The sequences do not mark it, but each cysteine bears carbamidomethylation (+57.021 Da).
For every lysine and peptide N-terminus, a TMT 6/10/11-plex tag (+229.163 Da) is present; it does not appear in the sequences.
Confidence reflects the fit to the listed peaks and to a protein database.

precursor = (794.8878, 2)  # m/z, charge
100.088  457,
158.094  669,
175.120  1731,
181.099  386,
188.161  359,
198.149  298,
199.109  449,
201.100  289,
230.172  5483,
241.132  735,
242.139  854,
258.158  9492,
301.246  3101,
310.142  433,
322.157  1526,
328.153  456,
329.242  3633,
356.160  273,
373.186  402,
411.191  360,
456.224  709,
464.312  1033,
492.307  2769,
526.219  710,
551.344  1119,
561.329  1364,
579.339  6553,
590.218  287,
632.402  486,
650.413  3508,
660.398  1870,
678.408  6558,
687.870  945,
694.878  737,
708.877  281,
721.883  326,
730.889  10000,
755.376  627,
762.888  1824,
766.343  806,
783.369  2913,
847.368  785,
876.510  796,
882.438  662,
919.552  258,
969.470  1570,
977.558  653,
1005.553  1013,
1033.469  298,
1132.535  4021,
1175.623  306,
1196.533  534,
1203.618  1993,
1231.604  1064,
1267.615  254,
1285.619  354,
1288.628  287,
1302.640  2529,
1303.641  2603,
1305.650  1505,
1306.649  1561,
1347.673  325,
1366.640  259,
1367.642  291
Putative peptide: VYSVPTEM[+15.9949]DM[+15.9949]R
Assignment confidence: confident
Molecular formula: C64[13C]4H110N15[15N]O23S2
Precursor mass error: +8.5 ppm
Explained intensity: 60%
Cleavages seen: 8 of 10
Protein match: Adenosylhomocysteinase (ahcY, B8G010)
Position in protein: 388-398
Precursor neutral mass: 1587.761 Da
Stretches of unproven order: P5-T6, M8-D9
Fragment ions: 258.158 y2-CH4SO; 678.408 b4; 579.339 b3; 230.172 cleaved tag; 329.242 b1; 650.413 a4; 301.246 a1; 492.307 b2; 1203.618 b9-CH4SO; 660.398 b4-H2O; 762.888 parent-CH4SO^2; 175.120 y1; 322.157 y2; 561.329 b3-H2O; 551.344 a3; 464.312 a2; 1005.553 b7; 876.510 b6; 847.368 y7-CH4SO; 158.094 y1-NH3; 977.558 a7; 1196.533 y10-CH4SO; 328.153 int. PTE; 310.142 int. PTE-H2O; 373.186 y3-CH4SO; 1033.469 y9-CH4SO; 590.218 int. PTEM[+15.9949]D; 1267.615 b9

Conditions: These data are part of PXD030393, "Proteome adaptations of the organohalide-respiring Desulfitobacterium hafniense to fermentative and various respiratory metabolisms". Organism(s): Desulfitobacterium hafniense DCB-2. Sample conditions: strain: DCB-2; material: cells; extract: OFF-Gel peptide fraction; fraction: 02. The digestion used trypsin. Fragmentation by HCD; spectra measured on Orbitrap Fusion Lumos.